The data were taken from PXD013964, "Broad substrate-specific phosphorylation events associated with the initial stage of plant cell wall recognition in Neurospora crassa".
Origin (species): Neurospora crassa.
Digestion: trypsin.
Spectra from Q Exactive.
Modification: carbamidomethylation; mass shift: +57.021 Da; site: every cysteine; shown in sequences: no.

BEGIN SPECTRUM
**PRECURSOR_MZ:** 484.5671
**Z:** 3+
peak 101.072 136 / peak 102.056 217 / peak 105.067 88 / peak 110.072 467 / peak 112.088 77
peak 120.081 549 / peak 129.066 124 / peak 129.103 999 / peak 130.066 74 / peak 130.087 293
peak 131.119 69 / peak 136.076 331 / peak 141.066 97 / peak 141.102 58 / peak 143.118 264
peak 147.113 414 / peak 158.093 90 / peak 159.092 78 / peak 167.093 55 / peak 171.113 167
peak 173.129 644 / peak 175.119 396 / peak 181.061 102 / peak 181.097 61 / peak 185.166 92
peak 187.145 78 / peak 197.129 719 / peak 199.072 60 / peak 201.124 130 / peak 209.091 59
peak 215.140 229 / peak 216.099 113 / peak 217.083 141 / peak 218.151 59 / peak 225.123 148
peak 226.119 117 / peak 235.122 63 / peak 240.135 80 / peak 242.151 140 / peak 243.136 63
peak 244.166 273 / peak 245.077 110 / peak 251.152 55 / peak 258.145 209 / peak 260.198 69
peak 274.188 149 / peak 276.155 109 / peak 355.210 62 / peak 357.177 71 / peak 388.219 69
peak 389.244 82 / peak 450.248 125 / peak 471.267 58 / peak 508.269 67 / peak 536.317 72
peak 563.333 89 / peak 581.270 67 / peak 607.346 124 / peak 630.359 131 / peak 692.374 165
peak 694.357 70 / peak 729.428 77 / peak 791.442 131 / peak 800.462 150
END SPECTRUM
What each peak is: y1 at 147.113; y2 at 276.155; y3 at 389.244; y4 at 536.317; y5 at 607.346; b2 at 243.136; y1-18 at 129.103; y1-17 at 130.087; y2-18 at 258.145; y2-17(2+) at 130.066; b2-18 at 225.123; a1 at 102.056; a2 at 215.140; imm F at 120.081
Proposed sequence: ELDEDDKAFLEK
Match probability: 99%
Runners-up: n/a
Mods: none; Calculated mass: 1450.6828 Da; Precursor mass error: -2.3 ppm; Source protein: Translation machinery associated TMA7 (NCU07972, Q7S913); Protein positions: 23-34; Species: Neurospora crassa; Residues the ladder does not order: E1-L2, D3-K7